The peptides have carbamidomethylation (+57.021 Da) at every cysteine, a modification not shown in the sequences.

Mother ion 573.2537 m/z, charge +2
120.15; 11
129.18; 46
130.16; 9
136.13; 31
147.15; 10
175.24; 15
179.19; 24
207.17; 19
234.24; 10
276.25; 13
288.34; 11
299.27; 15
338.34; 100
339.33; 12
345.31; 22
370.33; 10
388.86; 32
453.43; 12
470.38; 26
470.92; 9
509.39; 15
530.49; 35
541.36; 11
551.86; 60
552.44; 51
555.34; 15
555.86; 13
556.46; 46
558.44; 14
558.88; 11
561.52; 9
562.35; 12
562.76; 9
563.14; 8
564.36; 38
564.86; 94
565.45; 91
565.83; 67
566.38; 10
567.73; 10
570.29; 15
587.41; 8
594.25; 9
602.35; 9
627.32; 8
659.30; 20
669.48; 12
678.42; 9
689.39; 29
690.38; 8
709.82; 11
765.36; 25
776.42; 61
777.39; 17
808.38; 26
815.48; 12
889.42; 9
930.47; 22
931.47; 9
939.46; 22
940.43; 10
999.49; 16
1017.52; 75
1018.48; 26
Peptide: (+43.01)-YYSHVDYR
Confidence in the match: 85%
Mods: carbamylation on the N-terminus; Monoisotopic mass: 1144.4938 Da; Explained intensity: 36%; Backbone bonds with an ion: 6 of 7; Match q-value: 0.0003; Protein: Periphilin-1 (PPHLN1, Q8NEY8); Residues: 52-59; Observed mass: 1144.493 Da
Annotated peaks: y1 175.24 | y2 338.34 | y4 552.44 | y5 689.39 | y5^2 345.31 | y6 776.42 | y6^2 388.86 | y7 939.46 | y7^2 470.38 | b1 207.17 | b2 370.33 | b4 594.25 | b6 808.38 | a1 179.19 | prec-18^2 564.36 | Y immonium 136.13 | y5 isotope 690.38 | y6 isotope 777.39 | y7 isotope 940.43

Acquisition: Source organism: Homo sapiens. Proteolysis was carried out with trypsin. Measured on Orbitrap Fusion Lumos (HCD). Fragment tolerance: 0.5 m/z.